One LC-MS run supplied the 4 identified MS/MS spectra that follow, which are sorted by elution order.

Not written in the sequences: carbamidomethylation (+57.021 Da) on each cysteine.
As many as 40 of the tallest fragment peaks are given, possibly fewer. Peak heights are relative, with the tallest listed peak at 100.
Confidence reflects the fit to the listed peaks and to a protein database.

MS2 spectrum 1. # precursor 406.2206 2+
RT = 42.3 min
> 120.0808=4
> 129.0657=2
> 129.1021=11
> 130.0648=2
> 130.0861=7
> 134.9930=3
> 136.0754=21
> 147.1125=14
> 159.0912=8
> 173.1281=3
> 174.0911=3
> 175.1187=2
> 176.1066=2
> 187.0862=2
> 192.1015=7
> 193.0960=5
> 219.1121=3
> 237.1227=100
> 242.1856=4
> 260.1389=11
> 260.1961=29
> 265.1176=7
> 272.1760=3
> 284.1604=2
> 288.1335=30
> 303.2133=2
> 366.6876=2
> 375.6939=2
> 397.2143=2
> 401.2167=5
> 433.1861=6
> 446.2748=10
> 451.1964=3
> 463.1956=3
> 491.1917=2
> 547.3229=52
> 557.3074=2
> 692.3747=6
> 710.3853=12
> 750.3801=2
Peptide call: TYTWLK
Reliability: 0.99
Taxon: Homo sapiens | Stretches of unproven order: none
Peak identities: 147.1125 = y1, 260.1961 = y2, 446.2748 = y3, 547.3229 = y4, 710.3853 = y5, 265.1176 = b2, 129.1021 = y1-H2O, 130.0861 = y1-NH3, 242.1856 = y2-H2O, 692.3747 = y5-H2O, 237.1227 = a2, 397.2143 = precursor-H2O^2, 260.1389 = int. TW-CO, 288.1335 = int. TW, 401.2167 = int. TWL, 433.1861 = int. YTW-H2O, 451.1964 = int. YTW, 136.0754 = Y immonium, 159.0912 = W immonium

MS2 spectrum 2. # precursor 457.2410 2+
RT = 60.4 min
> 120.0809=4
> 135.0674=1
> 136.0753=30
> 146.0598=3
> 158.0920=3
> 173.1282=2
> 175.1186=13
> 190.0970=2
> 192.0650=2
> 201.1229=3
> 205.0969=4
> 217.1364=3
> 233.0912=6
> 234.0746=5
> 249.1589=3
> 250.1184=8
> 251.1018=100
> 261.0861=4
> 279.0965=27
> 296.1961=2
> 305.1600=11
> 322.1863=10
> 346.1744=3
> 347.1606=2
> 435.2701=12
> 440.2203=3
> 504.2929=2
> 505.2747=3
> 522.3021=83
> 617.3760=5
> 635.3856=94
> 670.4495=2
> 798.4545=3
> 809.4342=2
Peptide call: N[Deamidated]YLSIFR
Reliability: 0.99
Taxon: Homo sapiens | Stretches of unproven order: none
Peak identities: 175.1186 = y1, 322.1863 = y2, 435.2701 = y3, 522.3021 = y4, 635.3856 = y5, 798.4545 = y6, 279.0965 = b2, 158.0920 = y1-NH3, 305.1600 = y2-NH3, 504.2929 = y4-H2O, 505.2747 = y4-NH3, 617.3760 = y5-H2O, 261.0861 = b2-H2O, 251.1018 = a2, 173.1282 = int. LS-CO, 201.1229 = int. LS, 120.0809 = F immonium, 136.0753 = Y immonium

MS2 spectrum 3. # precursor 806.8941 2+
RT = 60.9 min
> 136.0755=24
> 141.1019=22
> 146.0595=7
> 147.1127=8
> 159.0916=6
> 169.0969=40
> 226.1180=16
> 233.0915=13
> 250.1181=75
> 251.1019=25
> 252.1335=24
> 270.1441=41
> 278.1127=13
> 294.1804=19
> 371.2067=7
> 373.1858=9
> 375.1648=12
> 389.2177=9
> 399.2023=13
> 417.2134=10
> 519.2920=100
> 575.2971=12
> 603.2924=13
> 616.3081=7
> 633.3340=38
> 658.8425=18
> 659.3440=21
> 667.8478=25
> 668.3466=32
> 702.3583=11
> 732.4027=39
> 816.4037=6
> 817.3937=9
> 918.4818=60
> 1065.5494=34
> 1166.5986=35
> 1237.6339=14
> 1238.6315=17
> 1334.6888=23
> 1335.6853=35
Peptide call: NYPATFWVNPQFK with an M+1 precursor
Reliability: 0.85
Competing matches: N[Deamidated]YPATFWVNPQFK - 0.05
Taxon: Homo sapiens | Stretches of unproven order: N1-Y2, P10-Q11
Peak identities under the best match: 147.1127 = y1, 294.1804 = y2, 519.2920 = y4, 633.3340 = y5, 732.4027 = y6, 918.4818 = y7, 1065.5494 = y8, 1166.5986 = y9, 1237.6339 = y10, 1334.6888 = y11, 667.8478 = y11^2, 278.1127 = b2, 375.1648 = b3, 616.3081 = y5-NH3, 658.8425 = y11-H2O^2, 250.1181 = a2, 141.1019 = int. PA-CO, 169.0969 = int. PA, 226.1180 = int. PQ, 252.1335 = int. PAT-H2O, 270.1441 = int. PAT, 373.1858 = int. PQF, 417.2134 = int. PATF, 603.2924 = int. PATFW, 702.3583 = int. PATFWV, 136.0755 = Y immonium, 159.0916 = W immonium, 659.3440 = y11-H2O^2 M+1, 668.3466 = y11^2 M+1, 1238.6315 = y10 M+1, 1335.6853 = y11 M+1

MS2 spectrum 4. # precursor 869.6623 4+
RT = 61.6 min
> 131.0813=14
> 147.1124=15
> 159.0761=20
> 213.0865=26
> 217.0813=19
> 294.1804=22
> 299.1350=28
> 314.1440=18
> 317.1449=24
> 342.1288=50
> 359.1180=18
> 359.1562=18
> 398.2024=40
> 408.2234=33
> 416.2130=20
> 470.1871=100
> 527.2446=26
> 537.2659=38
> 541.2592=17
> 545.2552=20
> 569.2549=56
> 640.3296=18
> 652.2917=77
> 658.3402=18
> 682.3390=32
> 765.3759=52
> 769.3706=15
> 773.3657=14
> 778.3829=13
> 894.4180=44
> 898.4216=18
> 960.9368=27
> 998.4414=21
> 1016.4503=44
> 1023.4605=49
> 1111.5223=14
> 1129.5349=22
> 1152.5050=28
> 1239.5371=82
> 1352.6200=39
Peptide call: SAGTVELDDQIQANLPDEQVLSEEEIDENFK
Reliability: 0.99
Taxon: Homo sapiens | Stretches of unproven order: S1-A2, G3-T4, D9-Q10, Q12-L15, P16-V20
Peak identities: 147.1124 = y1, 294.1804 = y2, 408.2234 = y3, 537.2659 = y4, 652.2917 = y5, 765.3759 = y6, 894.4180 = y7, 1023.4605 = y8, 1152.5050 = y9, 1239.5371 = y10, 1352.6200 = y11, 960.9368 = y16^2, 159.0761 = b2, 317.1449 = b4, 416.2130 = b5, 545.2552 = b6, 658.3402 = b7, 773.3657 = b8, 1016.4503 = b10, 1129.5349 = b11, 299.1350 = b4-H2O, 398.2024 = b5-H2O, 527.2446 = b6-H2O, 640.3296 = b7-H2O, 998.4414 = b10-H2O, 1111.5223 = b11-H2O, 131.0813 = a2, 213.0865 = int. PD, 217.0813 = int. SE, 314.1440 = int. QAN, 342.1288 = int. PDE, 359.1180 = int. DDQ, 470.1871 = int. PDEQ, 569.2549 = int. PDEQV, 682.3390 = int. PDEQVL

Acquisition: Origin (species): Homo sapiens. Digest: trypsin. Fragmentation technique: HCD.